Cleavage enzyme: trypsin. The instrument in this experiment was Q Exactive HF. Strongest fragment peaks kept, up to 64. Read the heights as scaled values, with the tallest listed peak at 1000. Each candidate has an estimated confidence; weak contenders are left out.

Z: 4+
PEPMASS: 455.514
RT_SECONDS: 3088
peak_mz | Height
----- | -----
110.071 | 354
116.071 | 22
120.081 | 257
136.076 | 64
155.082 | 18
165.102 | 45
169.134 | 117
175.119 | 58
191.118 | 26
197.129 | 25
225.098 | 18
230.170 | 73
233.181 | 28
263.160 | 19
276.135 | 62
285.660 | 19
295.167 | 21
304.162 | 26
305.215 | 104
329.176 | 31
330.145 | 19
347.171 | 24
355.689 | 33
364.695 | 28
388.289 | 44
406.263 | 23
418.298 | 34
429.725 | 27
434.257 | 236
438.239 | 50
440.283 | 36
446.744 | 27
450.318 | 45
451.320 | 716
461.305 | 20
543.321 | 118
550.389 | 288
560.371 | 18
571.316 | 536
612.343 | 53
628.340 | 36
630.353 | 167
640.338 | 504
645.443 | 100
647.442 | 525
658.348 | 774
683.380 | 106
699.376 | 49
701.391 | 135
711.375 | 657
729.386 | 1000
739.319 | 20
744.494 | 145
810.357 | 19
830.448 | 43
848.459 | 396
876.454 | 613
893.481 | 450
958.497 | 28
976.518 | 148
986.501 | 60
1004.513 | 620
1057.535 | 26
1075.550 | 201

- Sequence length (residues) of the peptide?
  11 residues.

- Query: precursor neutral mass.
  1818.027 Da [(m/z − 1.00728) × 4].

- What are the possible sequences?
  #1 [+304.2071]-EHSAFQAPPVK[+304.2071] | 0.99

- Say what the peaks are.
  H immonium (110.071), F immonium (120.081), internal PV-28 (169.134), internal PV (197.129), internal HS (225.098), internal FQ (276.135), tag ion (305.215), internal AFQ (347.171), a1 (406.263), b5-18(2+) (429.725), b1 (434.257), y1 (451.320), a2 (543.321), y2 (550.389), b2 (571.316), a3 (630.353), b3-18 (640.338), y3 (647.442), b3 (658.348), a4 (701.391), b4-18 (711.375), b4 (729.386), y4 (744.494), a5 (848.459), b5 (876.454), a6 (976.518), b6-18 (986.501), b6 (1004.513), b7-18 (1057.535), b7 (1075.550)

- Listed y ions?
  y1, y2, y3 and y4.

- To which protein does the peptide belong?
  Translocating chain-associated membrane protein 1 (Tram1, Q5XI41), residues 325 to 335 (not unique: other genes encoding it, 1).